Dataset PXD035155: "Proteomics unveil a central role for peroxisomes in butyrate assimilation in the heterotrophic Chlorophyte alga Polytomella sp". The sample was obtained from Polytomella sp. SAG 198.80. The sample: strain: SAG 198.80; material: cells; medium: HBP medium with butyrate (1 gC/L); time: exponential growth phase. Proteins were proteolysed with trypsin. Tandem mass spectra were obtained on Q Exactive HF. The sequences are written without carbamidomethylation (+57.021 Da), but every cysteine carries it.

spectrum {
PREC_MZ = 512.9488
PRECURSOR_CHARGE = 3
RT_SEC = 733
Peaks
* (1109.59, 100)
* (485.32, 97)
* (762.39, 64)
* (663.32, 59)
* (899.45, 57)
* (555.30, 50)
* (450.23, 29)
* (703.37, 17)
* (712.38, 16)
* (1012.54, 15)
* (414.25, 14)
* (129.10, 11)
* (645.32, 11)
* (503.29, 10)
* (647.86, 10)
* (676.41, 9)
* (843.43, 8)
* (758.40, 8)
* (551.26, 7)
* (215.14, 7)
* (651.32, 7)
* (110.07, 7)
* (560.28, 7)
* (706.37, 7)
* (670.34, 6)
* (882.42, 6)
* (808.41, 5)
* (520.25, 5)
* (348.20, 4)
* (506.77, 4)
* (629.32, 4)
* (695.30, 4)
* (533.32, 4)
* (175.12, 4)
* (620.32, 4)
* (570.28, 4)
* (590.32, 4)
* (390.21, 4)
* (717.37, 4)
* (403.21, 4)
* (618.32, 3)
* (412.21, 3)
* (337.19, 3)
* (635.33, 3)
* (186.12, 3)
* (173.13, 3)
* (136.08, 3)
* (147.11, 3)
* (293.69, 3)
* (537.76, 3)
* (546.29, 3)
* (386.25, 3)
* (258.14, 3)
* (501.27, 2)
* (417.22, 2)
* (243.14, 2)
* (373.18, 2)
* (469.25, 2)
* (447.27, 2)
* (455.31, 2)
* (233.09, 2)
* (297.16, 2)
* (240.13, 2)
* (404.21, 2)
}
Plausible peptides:
* IEGKPLHVCLSQR	confident
Modifications: only the fixed ones | Precursor mass error: +0.2 ppm | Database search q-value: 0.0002 | Order not fixed by the main ion series: G3-K4, S11-Q12
Matched peaks: 1109.59 y9, 762.39 y6, 663.32 y5, 899.45 y7, 555.30 y9^2+, 450.23 y7^2+, 703.37 y12-H2O^2+, 712.38 y12^2+, 1012.54 y8, 645.32 y5-H2O, 503.29 y4, 647.86 y11^2+, 215.14 a2, 110.07 H immonium, 882.42 y7-NH3, 348.20 internal PLH, 506.77 y8^2+, 175.12 y1, 390.21 y3, 186.12 internal GK, 243.14 b2, 373.18 y3-NH3, 447.27 internal PLHV